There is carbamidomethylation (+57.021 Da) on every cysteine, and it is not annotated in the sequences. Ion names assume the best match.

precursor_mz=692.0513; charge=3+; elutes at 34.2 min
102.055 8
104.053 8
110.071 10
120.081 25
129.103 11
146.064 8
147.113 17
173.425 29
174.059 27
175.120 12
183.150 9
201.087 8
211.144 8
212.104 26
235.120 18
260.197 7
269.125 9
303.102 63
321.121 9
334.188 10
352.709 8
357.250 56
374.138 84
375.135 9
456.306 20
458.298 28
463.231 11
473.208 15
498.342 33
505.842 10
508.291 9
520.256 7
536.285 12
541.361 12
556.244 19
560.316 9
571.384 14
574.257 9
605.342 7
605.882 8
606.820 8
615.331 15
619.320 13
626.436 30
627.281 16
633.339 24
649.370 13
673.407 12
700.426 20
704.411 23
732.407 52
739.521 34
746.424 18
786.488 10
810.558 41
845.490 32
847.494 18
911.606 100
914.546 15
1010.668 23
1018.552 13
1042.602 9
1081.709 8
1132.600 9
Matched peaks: 147.113 (y1) | 260.197 (y2) | 357.250 (y3) | 458.298 (y4) | 571.384 (y5) | 700.426 (y6) | 847.494 (y7) | 1018.552 (y9) | 1132.600 (y10) | 615.331 (y11 2+) | 334.188 (b3) | 619.320 (b6) | 732.407 (b7) | 845.490 (b8) | 129.103 (y1-H2O) | 606.820 (y11-NH3 2+) | 704.411 (a7) | 269.125 (int. PNG) | 463.231 (int. PHLD) | 520.256 (int. PHLDG) | 633.339 (int. PHLDGI) | 102.055 (imm. E) | 110.071 (imm. H) | 120.081 (imm. F)
Leading candidate: VPHLDGILPNGNFEITPLK
Certainty: 99%
Modifications: none
Elemental formula: C96H152N24O27
Bond coverage: 13 of 18
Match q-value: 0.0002
Order not fixed by the main ion series: V1-H3, L4-G6, G11-N12

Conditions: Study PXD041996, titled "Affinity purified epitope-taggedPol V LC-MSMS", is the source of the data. The sample originates from Arabidopsis thaliana. Protein digestion was performed with trypsin. Measured on Q Exactive (HCD).